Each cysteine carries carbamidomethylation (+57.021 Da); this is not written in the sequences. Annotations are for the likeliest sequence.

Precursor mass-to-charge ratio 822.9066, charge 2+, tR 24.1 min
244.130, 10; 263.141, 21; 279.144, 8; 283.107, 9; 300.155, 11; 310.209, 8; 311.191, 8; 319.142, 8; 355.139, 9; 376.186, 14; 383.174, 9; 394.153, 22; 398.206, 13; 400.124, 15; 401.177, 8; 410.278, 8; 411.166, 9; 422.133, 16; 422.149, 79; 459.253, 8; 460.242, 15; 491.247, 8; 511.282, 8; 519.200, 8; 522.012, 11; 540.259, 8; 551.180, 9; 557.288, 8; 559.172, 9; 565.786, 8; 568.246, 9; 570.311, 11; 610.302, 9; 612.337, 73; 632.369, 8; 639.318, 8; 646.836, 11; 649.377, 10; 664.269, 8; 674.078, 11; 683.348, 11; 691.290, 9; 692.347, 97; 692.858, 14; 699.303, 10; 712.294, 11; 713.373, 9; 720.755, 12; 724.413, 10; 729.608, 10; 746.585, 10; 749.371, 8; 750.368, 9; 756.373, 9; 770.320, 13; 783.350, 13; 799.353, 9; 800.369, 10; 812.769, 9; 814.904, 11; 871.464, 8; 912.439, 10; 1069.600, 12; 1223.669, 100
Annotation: 398.21 is y_3 +ELH, 511.28 is y_4 +L, 1223.67 is y_10, 612.34 is y_10^2+, 692.35 is y_11^2+ +C, 749.37 is y_12^2+ +N, 422.15 is b_3 +FNC, 519.20 is b_4 +P, 683.35 is y_11-H2O^2+, 394.15 is a_3
Top hit: FNCPPEIYLLELH
Estimated confidence: 0.99
Other candidates: none
Theoretical neutral mass: 1643.8018 Da
Precursor mass error: -1.9 ppm
Intensity explained: 43%
Taxon: Akkermansia muciniphila
Residues the ladder does not order: P5-L9, E11-H13

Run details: Source species: Akkermansia muciniphila ATCC BAA-835. Experimental condition: strain: ATCC BAA-835; treatment: monoculture; medium: BHI base medium; material: cell pellet; time: 24 h. enzyme=trypsin. Mass spectrometer: timsTOF Pro.